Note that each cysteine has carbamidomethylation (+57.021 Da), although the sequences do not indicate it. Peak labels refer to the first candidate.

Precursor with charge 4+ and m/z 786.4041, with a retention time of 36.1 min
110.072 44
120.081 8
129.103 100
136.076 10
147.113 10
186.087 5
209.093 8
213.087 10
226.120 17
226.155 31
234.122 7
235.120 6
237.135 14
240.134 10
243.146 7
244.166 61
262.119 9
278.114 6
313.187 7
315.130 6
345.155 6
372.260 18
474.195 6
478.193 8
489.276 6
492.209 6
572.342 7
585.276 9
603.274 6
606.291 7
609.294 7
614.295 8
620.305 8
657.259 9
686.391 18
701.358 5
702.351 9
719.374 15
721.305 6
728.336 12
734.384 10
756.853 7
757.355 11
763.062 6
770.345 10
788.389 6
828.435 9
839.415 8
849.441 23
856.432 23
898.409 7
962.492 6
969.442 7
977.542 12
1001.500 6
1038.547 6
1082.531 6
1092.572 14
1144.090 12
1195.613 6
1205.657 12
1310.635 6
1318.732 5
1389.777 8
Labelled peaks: {"y1 +K": 147.113, "y2 +P": 244.166, "y3 +K": 372.260, "y5 +AE": 572.342, "y6 +N": 686.391, "y7 +Y": 849.441, "y8 +K": 977.542, "y8^2+": 489.276, "y9 +D": 1092.572, "y10 +L": 1205.657, "y11 +L": 1318.732, "y12 +A": 1389.777, "y20^2+": 1144.090, "y20^3+": 763.062, "b2 +KN": 243.146, "b5 +FTE": 620.305, "b6 +V": 719.374, "b7 +H": 856.432, "b13^2+": 756.853, "b15^3+ +IQ": 585.276, "y1-H2O": 129.103, "y2-H2O": 226.155, "b2-NH3": 226.120, "b5-NH3": 603.274, "b6-H2O": 701.358, "b6-NH3": 702.351, "a7": 828.435, "int NA": 186.087, "int PD": 213.087, "int HP": 235.120, "int VH": 237.135, "int NF": 262.119, "int YN": 278.114, "int IQA": 313.187, "int NAE": 315.130, "int YNAE": 478.193, "int NFTE": 492.209, "int PDYGSH": 657.259, "Imm-H": 110.072, "Imm-F": 120.081, "Imm-Y": 136.076, "b13^2+ iso1": 757.355}
ID: KNFTEVHPDYGSHIQALLDKYNAEKPK
Match confidence: near certain, 99%
Also possible: none
Modified residues: none
Formula: C142H216N38O43
Precursor mass error: -0.3 ppm
Share of listed intensity explained: 80%
Protein match: Catalase (CAT, P04040)
Position in protein: 480-506
Observed mass: 3141.587 Da
Order not fixed by the main ion series: K1-N2, F3-E5, P8-H13, I14-Q15, A23-E24

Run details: Sample source (organism): Homo sapiens. Fragmentation | HCD.